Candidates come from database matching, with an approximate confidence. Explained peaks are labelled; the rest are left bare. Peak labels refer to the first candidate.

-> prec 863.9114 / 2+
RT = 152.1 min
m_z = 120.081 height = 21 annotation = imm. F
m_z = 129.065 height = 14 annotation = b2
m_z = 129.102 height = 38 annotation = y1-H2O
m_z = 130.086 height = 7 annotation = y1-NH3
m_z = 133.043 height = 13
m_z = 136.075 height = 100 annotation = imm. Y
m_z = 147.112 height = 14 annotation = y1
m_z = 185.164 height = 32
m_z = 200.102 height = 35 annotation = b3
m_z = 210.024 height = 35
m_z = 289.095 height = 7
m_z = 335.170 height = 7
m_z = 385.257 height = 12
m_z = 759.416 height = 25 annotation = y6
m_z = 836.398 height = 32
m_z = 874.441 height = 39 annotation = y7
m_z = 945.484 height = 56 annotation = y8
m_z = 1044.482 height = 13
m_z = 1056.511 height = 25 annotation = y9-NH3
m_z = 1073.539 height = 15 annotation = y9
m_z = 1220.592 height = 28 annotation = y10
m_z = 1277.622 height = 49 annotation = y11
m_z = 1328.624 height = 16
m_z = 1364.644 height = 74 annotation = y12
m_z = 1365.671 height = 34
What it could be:
1. AGAYSGFQADGQWQLK	0.99
Mods: none | Elemental formula: C78H111N21O24 | Source protein: M61 glycyl aminopeptidase (PP_4586, Q88E80) | Taxon: Pseudomonas putida | Order taken from the database: A1-G2, G11-L15

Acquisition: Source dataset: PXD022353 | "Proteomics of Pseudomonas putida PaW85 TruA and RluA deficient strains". The sample comes from Pseudomonas putida KT2440. Conditions of this sample: strain: PaW85 (KT2440 isogenic); material: whole cells; genotype: truA deletion; medium: M9 glucose + casamino acids; time: mid-log phase. Proteins were digested with trypsin. Spectra from LTQ Orbitrap XL.